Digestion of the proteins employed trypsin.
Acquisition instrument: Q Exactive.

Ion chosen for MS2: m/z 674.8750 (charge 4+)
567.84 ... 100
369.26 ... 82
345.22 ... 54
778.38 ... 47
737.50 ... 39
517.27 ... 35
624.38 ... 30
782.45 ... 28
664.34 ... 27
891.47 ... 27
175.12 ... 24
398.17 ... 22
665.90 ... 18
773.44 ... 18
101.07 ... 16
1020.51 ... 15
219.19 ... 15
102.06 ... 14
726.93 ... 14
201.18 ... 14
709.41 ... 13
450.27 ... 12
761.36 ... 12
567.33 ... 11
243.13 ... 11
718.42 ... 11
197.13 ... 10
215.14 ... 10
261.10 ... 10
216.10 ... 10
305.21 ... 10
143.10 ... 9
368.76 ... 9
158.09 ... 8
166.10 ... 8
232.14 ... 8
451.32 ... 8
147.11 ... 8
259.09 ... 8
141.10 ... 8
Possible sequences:
  [+304.2054]-K[+304.2054]PANDITSQLEINFGDLGR | 0.99
Elemental formula: C104[13C]14H194N32[15N]2O37 | Theoretical neutral mass: 2695.4755 Da | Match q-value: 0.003 | Precursor neutral mass: 2695.471 Da | Stretches of unproven order: P2-D5, T7-S8, G15-D16
Fragment annotation:
567.84 ... 100 (b5^2)
369.26 ... 82 (b1^2)
345.22 ... 54 (y3)
778.38 ... 47 (y7)
737.50 ... 39 (b1)
517.27 ... 35 (y5)
624.38 ... 30 (b6^2)
782.45 ... 28 (b9^2)
664.34 ... 27 (y6)
891.47 ... 27 (y8)
175.12 ... 24 (y1)
398.17 ... 22 (internal-PAND)
665.90 ... 18 (b7-H2O^2)
773.44 ... 18 (b9-H2O^2)
101.07 ... 16 (immonium Q)
1020.51 ... 15 (y9)
219.19 ... 15 (?)
102.06 ... 14 (immonium E)
726.93 ... 14 (?)
201.18 ... 14 (?)
709.41 ... 13 (b8-H2O^2)
450.27 ... 12 (?)
761.36 ... 12 (y7-NH3)
567.33 ... 11 (?)
243.13 ... 11 (internal-LE)
718.42 ... 11 (b8^2)
197.13 ... 10 (internal-IT-H2O)
215.14 ... 10 (internal-IT)
261.10 ... 10 (?)
216.10 ... 10 (internal-SQ)
305.21 ... 10 (tag ion)
143.10 ... 9 (?)
368.76 ... 9 (?)
158.09 ... 8 (y1-NH3)
166.10 ... 8 (?)
232.14 ... 8 (y2)
451.32 ... 8 (?)
147.11 ... 8 (?)
259.09 ... 8 (?)
141.10 ... 8 (?)